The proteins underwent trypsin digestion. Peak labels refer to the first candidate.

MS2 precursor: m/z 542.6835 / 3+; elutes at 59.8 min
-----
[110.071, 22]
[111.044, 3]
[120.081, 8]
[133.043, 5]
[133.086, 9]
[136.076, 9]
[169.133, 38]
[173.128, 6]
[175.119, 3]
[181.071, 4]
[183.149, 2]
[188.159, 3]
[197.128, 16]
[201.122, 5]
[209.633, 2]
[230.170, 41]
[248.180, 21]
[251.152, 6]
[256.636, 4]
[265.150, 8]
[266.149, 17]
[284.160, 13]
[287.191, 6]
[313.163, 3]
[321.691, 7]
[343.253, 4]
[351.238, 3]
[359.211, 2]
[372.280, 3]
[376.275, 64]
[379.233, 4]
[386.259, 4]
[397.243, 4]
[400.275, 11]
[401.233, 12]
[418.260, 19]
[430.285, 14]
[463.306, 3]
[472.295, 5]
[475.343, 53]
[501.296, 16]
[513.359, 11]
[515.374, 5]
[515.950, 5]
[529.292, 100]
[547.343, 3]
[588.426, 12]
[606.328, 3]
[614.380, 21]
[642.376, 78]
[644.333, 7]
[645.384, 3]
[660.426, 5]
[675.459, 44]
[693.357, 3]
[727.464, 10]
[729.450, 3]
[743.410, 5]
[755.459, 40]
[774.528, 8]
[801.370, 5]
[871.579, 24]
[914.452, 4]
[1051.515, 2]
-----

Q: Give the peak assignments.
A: 376.28 is y1 +K(tmt) | 475.34 is y2 +V | 588.43 is y3 +L | 675.46 is y4 +S | 774.53 is y5 +V | 871.58 is y6 +P | 287.19 is b1 +(tmt)-G | 401.23 is b2 +N | 529.29 is b3 +Q | 642.38 is b4 +L | 755.46 is b5 +L | 501.30 is a3 | 614.38 is a4 | 727.46 is a5 | 169.13 is PV-CO internal | 173.13 is SL-CO internal | 197.13 is PV internal | 201.12 is SL internal | 266.15 is PVS-H2O internal | 284.16 is PVS internal | 397.24 is LPVS internal | 230.17 is whole tag

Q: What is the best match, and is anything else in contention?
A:
* (tmt)-GNQLLPVSLVK(tmt) 0.99

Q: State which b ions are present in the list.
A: b1, b2, b3, b4 and b5.